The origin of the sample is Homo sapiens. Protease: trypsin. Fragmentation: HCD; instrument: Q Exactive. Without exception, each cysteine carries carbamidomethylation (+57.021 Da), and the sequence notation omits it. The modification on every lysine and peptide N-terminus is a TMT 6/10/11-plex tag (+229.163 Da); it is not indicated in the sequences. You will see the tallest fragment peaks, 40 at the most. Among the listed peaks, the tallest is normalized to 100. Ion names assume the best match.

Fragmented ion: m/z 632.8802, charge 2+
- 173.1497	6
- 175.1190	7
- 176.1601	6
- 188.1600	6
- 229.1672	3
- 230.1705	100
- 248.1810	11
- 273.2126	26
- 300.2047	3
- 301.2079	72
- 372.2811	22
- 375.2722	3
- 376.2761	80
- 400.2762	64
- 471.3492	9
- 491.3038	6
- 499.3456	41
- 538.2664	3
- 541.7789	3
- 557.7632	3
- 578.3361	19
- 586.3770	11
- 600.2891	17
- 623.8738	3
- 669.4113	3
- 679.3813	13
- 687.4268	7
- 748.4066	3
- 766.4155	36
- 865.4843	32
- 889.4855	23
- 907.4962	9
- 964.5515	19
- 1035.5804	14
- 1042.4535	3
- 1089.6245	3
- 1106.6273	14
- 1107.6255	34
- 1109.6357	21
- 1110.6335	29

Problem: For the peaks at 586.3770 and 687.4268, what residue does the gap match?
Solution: Gap: 101.0498 | Match: threonine (T) | Residue mass: 101.0477

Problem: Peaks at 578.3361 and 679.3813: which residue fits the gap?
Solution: The observed gap, 101.0452, agrees with the residue mass of threonine (T), 101.0477.

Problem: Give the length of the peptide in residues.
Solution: Residue count: 8.

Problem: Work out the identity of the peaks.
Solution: 376.2761 y1, 491.3038 y2, 578.3361 y3, 679.3813 y4, 766.4155 y5, 865.4843 y6, 964.5515 y7, 301.2079 b1, 400.2762 b2, 499.3456 b3, 586.3770 b4, 687.4268 b5, 889.4855 b7, 748.4066 y5-H2O, 669.4113 b5-H2O, 273.2126 a1, 372.2811 a2, 471.3492 a3, 623.8738 p-H2O(2+), 230.1705 whole tag

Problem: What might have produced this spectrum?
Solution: AVVSTSDK
Confidence: almost certain

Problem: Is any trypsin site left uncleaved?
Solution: None were missed.

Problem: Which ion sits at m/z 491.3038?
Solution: The signal at m/z 491.3038 corresponds to y2, namely the last 2 residues (DK), charge 1+.